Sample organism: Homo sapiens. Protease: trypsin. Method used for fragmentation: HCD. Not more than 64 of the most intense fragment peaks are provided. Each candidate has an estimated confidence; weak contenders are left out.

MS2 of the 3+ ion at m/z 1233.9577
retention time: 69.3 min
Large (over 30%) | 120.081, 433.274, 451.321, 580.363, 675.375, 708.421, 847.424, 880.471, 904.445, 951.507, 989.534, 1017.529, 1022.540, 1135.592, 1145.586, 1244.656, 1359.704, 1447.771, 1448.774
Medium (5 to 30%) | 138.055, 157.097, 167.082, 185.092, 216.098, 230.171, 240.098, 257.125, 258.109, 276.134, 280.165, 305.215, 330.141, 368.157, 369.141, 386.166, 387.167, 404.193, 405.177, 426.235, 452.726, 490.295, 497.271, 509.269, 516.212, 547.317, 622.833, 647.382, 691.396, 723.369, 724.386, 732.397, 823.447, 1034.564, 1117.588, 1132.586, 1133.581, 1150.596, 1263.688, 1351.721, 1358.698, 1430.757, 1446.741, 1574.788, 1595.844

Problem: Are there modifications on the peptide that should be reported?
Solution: Yes. On the peptide: a TMTpro tag on the N-terminus and a TMTpro tag on K29.

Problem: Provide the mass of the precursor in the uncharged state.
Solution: 3698.851 Da, the result of (m/z minus 1.00728) times 3.

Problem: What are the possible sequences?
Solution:
1. (+304.21)-QGGQGDGIQVNSQFQQEFPSLQAAGDQEK(+304.21) (99%)

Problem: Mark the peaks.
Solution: imm. F (120.081); int. PS-CO (157.097); int. PS-H2O (167.082); int. PS (185.092); int. SQ (216.098); int. QE-H2O (240.098); int. QQ (257.125); int. QE (258.109); int. QF (276.134); whole tag (305.215); int. NSQ (330.141); int. QQE-H2O (368.157); int. QQE (386.166); int. QEF-H2O (387.167); int. QFQ (404.193); int. QEF (405.177); int. PSLQ (426.235); b1 (433.274); y1 (451.321); b2 (490.295); int. PSLQA (497.271); b3 (547.317); y2 (580.363); a4 (647.382); b4 (675.375); y3-NH3 (691.396); y3 (708.421); y11^2+ (724.386); b5 (732.397); y4 (823.447); b6 (847.424); y5 (880.471); b7 (904.445); y6 (951.507); a8 (989.534); b8 (1017.529); y7 (1022.540); a9 (1117.588); y8-H2O (1132.586); y8-NH3 (1133.581); b9 (1145.586); y8 (1150.596); b10 (1244.656); y9 (1263.688); b11 (1358.698); b11 isotope (1359.704); y11-NH3 (1430.757); y11 (1447.771); y11 isotope (1448.774)

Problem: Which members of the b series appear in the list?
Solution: b1, b2, b3, b4, b5, b6, b7, b8, b9, b10 and b11.

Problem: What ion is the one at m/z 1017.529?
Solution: That peak, m/z 1017.529, is b8: the first 8 residues (QGGQGDGI), charge 1+.